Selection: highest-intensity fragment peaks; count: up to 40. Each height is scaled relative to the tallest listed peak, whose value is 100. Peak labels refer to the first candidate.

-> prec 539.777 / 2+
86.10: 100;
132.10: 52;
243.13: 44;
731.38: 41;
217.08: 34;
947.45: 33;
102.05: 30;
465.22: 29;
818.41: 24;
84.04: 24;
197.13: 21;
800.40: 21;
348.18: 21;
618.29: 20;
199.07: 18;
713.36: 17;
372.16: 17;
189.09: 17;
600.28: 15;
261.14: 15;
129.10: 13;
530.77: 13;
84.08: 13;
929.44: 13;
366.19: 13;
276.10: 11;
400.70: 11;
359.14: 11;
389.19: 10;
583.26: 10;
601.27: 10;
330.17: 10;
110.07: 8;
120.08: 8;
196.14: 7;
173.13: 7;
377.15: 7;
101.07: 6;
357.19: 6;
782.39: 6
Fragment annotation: 132.10 -> y1 +L, 261.14 -> y2 +E, 348.18 -> y3 +S, 389.19 -> b3 +QIM[+15.9949], 618.29 -> b5 +QT, 731.38 -> b6 +L, 818.41 -> b7 +S, 947.45 -> b8 +E, 243.13 -> y2-H2O, 330.17 -> y3-H2O, 372.16 -> b3-NH3, 600.28 -> b5-H2O, 601.27 -> b5-NH3, 713.36 -> b6-H2O, 800.40 -> b7-H2O, 929.44 -> b8-H2O, 101.07 -> a1, 530.77 -> parent-H2O^2+, 189.09 -> internal-SE-CO, 199.07 -> internal-SE-H2O, 217.08 -> internal-SE, 276.10 -> internal-M[+15.9949]Q, 359.14 -> internal-M[+15.9949]QT-H2O, 377.15 -> internal-M[+15.9949]QT, 84.04 -> immonium E-H2O, 86.10 -> immonium L/I, 102.05 -> immonium E
Suggested sequence: QIM[+15.9949]QTLSEL, 0.99
Intensity explained: 81% | Cleavages seen: 5 of 8 | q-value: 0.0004 | Source protein: Exocyst complex component 4 (EXOC4, Q96A65) | Location: 755-763 | Order taken from the database: Q1-M3, Q4-T5

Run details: The biological material was derived from Homo sapiens. Conditions of this sample: run type: fraction series; strain: SK-N-MC expressing HLA-A*02:01; material: cells; health: Ewing sarcoma; treatment: interferon gamma; dose: 100 IU/mL; time: 24 h; extract: HLA class I peptides (bb7.2 immunoprecipitation); fraction: 6. Prep note: protease digestion skipped. Run on Orbitrap Fusion, fragmented with HCD.